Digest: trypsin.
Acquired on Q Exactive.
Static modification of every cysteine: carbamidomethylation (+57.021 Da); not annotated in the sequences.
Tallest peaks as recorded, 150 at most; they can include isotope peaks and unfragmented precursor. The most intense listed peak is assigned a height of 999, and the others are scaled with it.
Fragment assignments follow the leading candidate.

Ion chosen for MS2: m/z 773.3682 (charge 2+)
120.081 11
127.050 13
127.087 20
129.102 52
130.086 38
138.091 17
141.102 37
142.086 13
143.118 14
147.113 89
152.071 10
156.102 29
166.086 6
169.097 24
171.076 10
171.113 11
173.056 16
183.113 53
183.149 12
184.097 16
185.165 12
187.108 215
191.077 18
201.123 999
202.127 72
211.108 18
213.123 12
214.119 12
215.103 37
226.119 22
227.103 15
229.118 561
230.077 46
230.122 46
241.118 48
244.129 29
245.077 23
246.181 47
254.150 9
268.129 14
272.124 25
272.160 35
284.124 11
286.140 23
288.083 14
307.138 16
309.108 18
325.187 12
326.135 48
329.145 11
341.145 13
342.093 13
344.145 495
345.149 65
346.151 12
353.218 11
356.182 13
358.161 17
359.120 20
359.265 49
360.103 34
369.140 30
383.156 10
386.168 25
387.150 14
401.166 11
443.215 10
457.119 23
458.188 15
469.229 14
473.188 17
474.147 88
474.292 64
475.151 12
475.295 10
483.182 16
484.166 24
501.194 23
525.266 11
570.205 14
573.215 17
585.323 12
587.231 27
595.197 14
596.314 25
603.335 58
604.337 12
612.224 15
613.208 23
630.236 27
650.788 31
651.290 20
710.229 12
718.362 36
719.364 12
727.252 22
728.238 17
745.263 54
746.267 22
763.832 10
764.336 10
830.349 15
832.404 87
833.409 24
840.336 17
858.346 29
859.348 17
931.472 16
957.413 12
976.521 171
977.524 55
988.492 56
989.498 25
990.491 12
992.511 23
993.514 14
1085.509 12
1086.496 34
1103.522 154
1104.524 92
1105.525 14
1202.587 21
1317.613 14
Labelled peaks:
147.113: y1 +K
246.181: y2 +V
359.265: y3 +L
474.292: y4 +D
603.335: y5 +E
718.362: y6 +D
832.404: y7 +N
931.472: y8 +V
988.492: y9 +G
1103.522: y10 +N(deam)
1202.587: y11 +V
1317.613: y12 +D
229.118: b2 +DL
344.145: b3 +D
443.215: b4 +V
129.102: y1-18
130.086: y1-17
585.323: y5-18
1085.509: y10-18
1086.496: y10-17
211.108: b2-18
326.135: b3-18
201.123: a2
173.056: int(N(deam)G)
187.108: int(DV-28)
214.119: int(VN)
215.103: int(DV)
230.077: int(ND)
245.077: int(DE)
272.124: int(VN(deam)G)
329.145: int(VND)
342.093: int(DED-18)
358.161: int(EDL)
359.120: int(NDE)
360.103: int(DED)
386.168: int(N(deam)GVN)
387.150: int(DVN(deam)G)
458.188: int(VNDE)
473.188: int(DEDL)
474.147: int(NDED)
202.127: a2 13C
230.122: b2 13C
345.149: b3 13C
346.151: b3 13C2
475.151: int(NDED) 13C
475.295: y4 13C
604.337: y5 13C
719.364: y6 13C
833.409: y7 13C
989.498: y9 13C
1104.524: y10 13C
1105.525: y10 13C2
Assignment: DLDVN(deam)GVNDEDLVK [99%]
Molecular formula: C64H104N16O28
Calculated mass: 1544.7206 Da
Mass error: +0.8 ppm
Matched intensity: 72%
Cleavages seen: 12 of 13
Precursor neutral mass: 1544.722 Da